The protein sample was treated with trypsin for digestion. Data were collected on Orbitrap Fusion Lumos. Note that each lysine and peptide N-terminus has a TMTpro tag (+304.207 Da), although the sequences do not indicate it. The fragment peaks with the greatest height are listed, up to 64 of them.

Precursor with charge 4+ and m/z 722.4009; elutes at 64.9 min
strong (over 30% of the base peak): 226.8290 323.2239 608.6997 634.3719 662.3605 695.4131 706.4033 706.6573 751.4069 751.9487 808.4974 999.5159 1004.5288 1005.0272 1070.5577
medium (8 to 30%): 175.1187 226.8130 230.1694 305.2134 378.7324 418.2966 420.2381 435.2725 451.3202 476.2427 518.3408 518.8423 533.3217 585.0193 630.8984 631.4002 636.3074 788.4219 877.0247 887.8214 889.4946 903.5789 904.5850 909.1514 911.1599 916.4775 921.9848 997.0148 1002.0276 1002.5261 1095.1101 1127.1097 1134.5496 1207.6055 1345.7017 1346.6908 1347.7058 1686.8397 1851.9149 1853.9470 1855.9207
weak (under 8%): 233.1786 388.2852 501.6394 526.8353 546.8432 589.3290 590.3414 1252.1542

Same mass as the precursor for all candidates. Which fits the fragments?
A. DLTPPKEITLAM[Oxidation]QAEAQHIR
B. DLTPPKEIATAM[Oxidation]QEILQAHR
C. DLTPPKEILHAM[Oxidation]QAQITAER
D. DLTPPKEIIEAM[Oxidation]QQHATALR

C - DLTPPKEILHAM[Oxidation]QAQITAER.

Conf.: high
Labelled peaks:
m/z 175.1187: y1
m/z 305.2134: cleaved tag
m/z 420.2381: b1
m/z 435.2725: int. ILHA
m/z 476.2427: y4
m/z 533.3217: b2
m/z 585.0193: b10³⁺
m/z 589.3290: y5
m/z 608.6997: b11³⁺
m/z 630.8984: b6²⁺
m/z 631.4002: b6²⁺+i
m/z 634.3719: b3
m/z 636.3074: y11²⁺
m/z 695.4131: b7²⁺
m/z 706.4033: prec-CH4SO⁴⁺
m/z 706.6573: prec-CH4SO⁴⁺+i
m/z 751.9487: b8²⁺
m/z 788.4219: y7
m/z 808.4974: b9²⁺
m/z 877.0247: b10²⁺
m/z 916.4775: y8
m/z 999.5159: y9-CH4SO
m/z 1070.5577: y10-CH4SO
m/z 1095.1101: y17-CH4SO²⁺
m/z 1127.1097: y17²⁺
m/z 1134.5496: y10
m/z 1207.6055: y11-CH4SO